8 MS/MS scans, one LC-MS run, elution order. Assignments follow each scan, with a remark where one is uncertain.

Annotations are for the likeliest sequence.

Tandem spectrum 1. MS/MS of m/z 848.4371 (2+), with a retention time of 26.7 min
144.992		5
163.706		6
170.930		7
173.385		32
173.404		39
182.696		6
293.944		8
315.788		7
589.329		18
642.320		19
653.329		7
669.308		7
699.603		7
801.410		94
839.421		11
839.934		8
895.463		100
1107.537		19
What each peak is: y5 = 589.329, y7 +PD = 801.410, y11^2 = 642.320, b8 = 895.463, b10 +PD = 1107.537
Top candidate: ALLDRNPDPDEATIR (low, 60%); or something unlisted (low, 40%)
Measured neutral mass: 1694.860 Da

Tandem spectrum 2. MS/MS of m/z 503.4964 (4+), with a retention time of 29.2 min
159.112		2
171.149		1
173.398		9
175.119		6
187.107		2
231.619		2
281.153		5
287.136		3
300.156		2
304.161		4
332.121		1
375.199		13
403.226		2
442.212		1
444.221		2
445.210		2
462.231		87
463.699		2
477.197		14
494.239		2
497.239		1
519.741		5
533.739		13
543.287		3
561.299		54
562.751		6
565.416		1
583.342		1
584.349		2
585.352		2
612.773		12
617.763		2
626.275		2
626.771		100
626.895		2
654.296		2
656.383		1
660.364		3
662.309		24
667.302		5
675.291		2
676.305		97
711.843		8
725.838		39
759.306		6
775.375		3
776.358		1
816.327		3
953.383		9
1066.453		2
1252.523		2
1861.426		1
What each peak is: y1 +R = 175.119, y2 +E = 304.161, y3 +A = 375.199, y4 +S = 462.231, y4^2 = 231.619, y5 +V = 561.299, y5^2 = 281.153, y6 +V = 660.364, b6 = 759.306, b7 +G = 816.327, b8 +H = 953.383, b8^2 = 477.197, b9^2 +L = 533.739, b11^2 +GE = 626.771, b12^2 +V = 676.305, b13^2 +V = 725.838, b14^2 +V = 775.375, y2-NH3 = 287.136, y4-H2O = 444.221, y5-H2O = 543.287, b11-H2O^2 = 617.763, b12-H2O^2 = 667.302, VS-CO internal = 159.112, VS internal = 187.107, LGE internal = 300.156
Top candidate: GWRDEDGHLGEVVVSAER (high, 99%)
Chemical formula: C85H131N27O30 | Measured neutral mass: 2009.956 Da | Stretches of unproven order: G1-D6, G10-E11

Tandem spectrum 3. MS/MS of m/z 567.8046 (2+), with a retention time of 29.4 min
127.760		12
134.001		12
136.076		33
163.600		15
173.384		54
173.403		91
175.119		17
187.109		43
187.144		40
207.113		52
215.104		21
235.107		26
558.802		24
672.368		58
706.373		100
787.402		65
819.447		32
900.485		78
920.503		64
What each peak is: y1 +R = 175.119, y6 = 706.373, y7 +I = 819.447, y8 +T = 920.503, b2 +DV = 215.104, a2 = 187.109, precursor-H2O^2 = 558.802
Top candidate: DVTIETSLTR (fairly high, 90%)
Chemical formula: C47H83N13O19 | Measured neutral mass: 1133.595 Da | Stretches of unproven order: D1-V2, E5-T9

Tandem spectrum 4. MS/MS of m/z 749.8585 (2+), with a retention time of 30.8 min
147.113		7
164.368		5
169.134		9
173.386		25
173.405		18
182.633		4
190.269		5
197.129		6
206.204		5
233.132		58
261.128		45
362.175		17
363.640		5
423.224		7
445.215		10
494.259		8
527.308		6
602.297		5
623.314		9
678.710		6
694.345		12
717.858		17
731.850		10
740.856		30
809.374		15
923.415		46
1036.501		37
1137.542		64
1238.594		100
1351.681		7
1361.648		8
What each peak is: y1 +K = 147.113, y3 +FE = 423.224, y4 +A = 494.259, y5 +E = 623.314, y6 +A = 694.345, y7 +D = 809.374, y8 +N = 923.415, y9 +L = 1036.501, y10 +T = 1137.542, y11 +T = 1238.594, y12 +L = 1351.681, b2 +M[Oxidation]L = 261.128, b3 +T = 362.175, b2-CH4SO = 197.129, b4-H2O = 445.215, a2 = 233.132, precursor-CH4SO^2 = 717.858, precursor-H2O^2 = 740.856
Top candidate: M[Oxidation]LTTLNDAEAFEK (high, 99%)
Chemical formula: C64H103N15O24S | Measured neutral mass: 1497.702 Da | Stretches of unproven order: F11-E12

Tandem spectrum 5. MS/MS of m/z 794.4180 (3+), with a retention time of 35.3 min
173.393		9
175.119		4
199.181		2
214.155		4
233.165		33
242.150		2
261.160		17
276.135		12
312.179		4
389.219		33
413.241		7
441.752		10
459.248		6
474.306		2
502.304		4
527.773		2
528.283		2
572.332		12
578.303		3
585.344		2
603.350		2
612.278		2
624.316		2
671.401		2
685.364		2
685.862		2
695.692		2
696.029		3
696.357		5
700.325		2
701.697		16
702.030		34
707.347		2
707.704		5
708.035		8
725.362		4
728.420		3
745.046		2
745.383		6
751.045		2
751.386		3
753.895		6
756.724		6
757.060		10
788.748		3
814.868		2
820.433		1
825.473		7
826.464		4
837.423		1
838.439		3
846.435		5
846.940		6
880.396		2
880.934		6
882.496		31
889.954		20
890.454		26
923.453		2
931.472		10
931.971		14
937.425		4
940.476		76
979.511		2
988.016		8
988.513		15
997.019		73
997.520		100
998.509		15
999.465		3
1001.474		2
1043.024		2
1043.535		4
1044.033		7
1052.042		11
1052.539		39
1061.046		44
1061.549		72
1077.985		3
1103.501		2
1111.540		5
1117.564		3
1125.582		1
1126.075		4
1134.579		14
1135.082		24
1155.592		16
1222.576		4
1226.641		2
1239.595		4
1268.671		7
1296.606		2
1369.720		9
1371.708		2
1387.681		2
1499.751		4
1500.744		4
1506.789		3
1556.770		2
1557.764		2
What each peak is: y1 +R = 175.119, y2 +H = 312.179, y3 +F = 459.248, y4 +L = 572.332, y5 +V = 671.401, y6 +G = 728.420, y7 +P = 825.473, y7^2 = 413.241, y8 +G = 882.496, y8^2 = 441.752, y9 +D = 997.520, y10^2 +G = 527.773, y11 +T = 1155.592, y11^2 = 578.303, y12 +L = 1268.671, y13 +T = 1369.720, y13^2 = 685.364, y14 +H = 1506.789, y14^2 = 753.895, y16^2 +NA = 846.435, y17^2 +S = 889.954, y18^2 +T = 940.476, y19^2 +I = 997.019, y20^2 +Q = 1061.046, y20^3 = 707.704, y21^2 +F = 1134.579, y21^3 = 756.724, b2 +IF = 261.160, b3 +Q = 389.219, b4 +I = 502.304, b5 +T = 603.350, b11 = 1226.641, b14 +TGD = 1499.751, b15 +G = 1556.770, y9-H2O = 979.511, y14-NH3^2 = 745.383, y16-H2O^2 = 837.423, y18-H2O^2 = 931.472, y18-NH3^2 = 931.971, y19-H2O^2 = 988.016, y19-NH3^2 = 988.513, y20-H2O^2 = 1052.042, y20-NH3^2 = 1052.539, y21-H2O^2 = 1125.582, y21-NH3^2 = 1126.075, b5-H2O = 585.344, a2 = 233.165, a4 = 474.306, precursor-NH3^3 = 788.748, QI-CO internal = 214.155, QI internal = 242.150, FQ internal = 276.135, y13^2 M+1 = 685.862, y20^3 M+1 = 708.035, y21^3 M+1 = 757.060, y16^2 M+1 = 846.940, y17^2 M+1 = 890.454, y20^2 M+1 = 1061.549, y21^2 M+1 = 1135.082, b14 M+1 = 1500.744, b15 M+1 = 1557.764
Top candidate: IFQITSNAHTLTGDGPGVLFHR (high, 99%)
Chemical formula: C107H165N31O31 | Measured neutral mass: 2380.232 Da | Stretches of unproven order: N7-A8

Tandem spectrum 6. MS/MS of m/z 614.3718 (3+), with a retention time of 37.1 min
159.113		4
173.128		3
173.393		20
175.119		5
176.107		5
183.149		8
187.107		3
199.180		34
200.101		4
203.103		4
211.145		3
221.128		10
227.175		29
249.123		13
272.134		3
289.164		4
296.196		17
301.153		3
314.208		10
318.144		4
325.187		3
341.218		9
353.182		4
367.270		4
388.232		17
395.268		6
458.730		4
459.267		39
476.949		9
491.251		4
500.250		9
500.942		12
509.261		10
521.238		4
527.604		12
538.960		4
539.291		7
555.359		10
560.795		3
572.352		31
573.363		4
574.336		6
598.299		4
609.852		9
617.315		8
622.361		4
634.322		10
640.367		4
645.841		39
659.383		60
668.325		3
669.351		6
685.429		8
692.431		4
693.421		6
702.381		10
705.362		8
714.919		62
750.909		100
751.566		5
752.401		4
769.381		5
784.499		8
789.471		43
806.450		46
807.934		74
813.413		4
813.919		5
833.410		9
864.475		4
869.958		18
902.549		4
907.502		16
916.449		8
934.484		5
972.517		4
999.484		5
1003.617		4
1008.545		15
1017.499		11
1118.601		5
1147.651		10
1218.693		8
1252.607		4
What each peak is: y1 +R = 175.119, y5 = 555.359, y6 +H = 692.431, y7 +P = 789.471, y8 +I = 902.549, y9 +T = 1003.617, y11 +GS = 1147.651, y11^2 = 574.336, y12 +A = 1218.693, y12^2 = 609.852, y14^2 +PL = 714.919, b2 +LI = 227.175, b3 +S = 314.208, b3-H2O = 296.196, b4-H2O = 395.268, a2 = 199.180
Top candidate: LISVPLAGSTIPHPIIGR (high, 99%)
Chemical formula: C85H145N23O22 | Measured neutral mass: 1840.094 Da | Stretches of unproven order: P5-L6, G8-S9, P14-G17
Apparently also in the isolation window: FTSQGLAQTTFSIAVNR/3 at m/z 614.32, with b2 = 249.123, y2 = 289.164, y3 = 388.232, y4 = 459.267, b5 = 521.238, y5 = 572.352, b6 = 634.322, y6 = 659.383, y7 = 806.450, b8 = 833.410, y8 = 907.502, y9 = 1008.545

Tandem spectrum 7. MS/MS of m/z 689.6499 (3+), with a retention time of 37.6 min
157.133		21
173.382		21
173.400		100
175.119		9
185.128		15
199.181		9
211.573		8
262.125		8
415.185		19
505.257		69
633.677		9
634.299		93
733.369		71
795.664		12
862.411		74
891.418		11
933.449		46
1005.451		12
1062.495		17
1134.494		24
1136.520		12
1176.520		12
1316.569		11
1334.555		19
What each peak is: y1 +R = 175.119, y4 +GC[Carbamidomethyl]L = 505.257, y5 +E = 634.299, y6 +V = 733.369, y7 +E = 862.411, y8 +A = 933.449, y9 +E = 1062.495, y10 +N = 1176.520, b2 +AI = 185.128, b4 +DD = 415.185, b8 = 891.418, b9 +N = 1005.451, b10 +E = 1134.494, b12 +AE = 1334.555, b12-H2O = 1316.569, a2 = 157.133
Top candidate: AIDDLSEFNEAEVEGC[Carbamidomethyl]LR (high, 99%)
Chemical formula: C86H135N23O34S | Measured neutral mass: 2065.928 Da | Stretches of unproven order: A1-I2, L5-F8, G15-L17

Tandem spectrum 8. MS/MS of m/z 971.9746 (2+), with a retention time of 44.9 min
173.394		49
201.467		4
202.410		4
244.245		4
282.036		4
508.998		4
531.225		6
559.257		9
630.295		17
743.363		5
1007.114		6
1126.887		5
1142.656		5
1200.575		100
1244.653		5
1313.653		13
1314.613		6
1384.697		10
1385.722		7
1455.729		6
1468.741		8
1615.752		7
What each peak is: y10 = 1200.575, y11 +I = 1313.653, y12 +A = 1384.697, y13 +A = 1455.729, y14 +C[Carbamidomethyl] = 1615.752, b5 = 559.257, b6 +A = 630.295, b7 +I = 743.363
Top candidate: DIVC[Carbamidomethyl]AAIPEIEEELADR (fairly high, 90%)
Chemical formula: C82H135N21O31S | Measured neutral mass: 1941.935 Da | Stretches of unproven order: D1-V3, P8-R17

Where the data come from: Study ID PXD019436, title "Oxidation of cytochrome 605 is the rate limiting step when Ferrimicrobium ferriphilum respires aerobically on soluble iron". Sample from Ferrimicrobium acidiphilum DSM 19497. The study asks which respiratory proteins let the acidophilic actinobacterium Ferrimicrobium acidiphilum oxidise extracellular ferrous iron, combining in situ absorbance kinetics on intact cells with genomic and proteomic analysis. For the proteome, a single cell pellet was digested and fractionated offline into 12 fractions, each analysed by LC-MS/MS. Sample conditions: run type: fraction series; strain: DSM 19497; material: cells; fraction: basic reverse phase fraction 05. For digestion, trypsin was used. The fragmentation method was HCD, and the measurements were made on Orbitrap Fusion.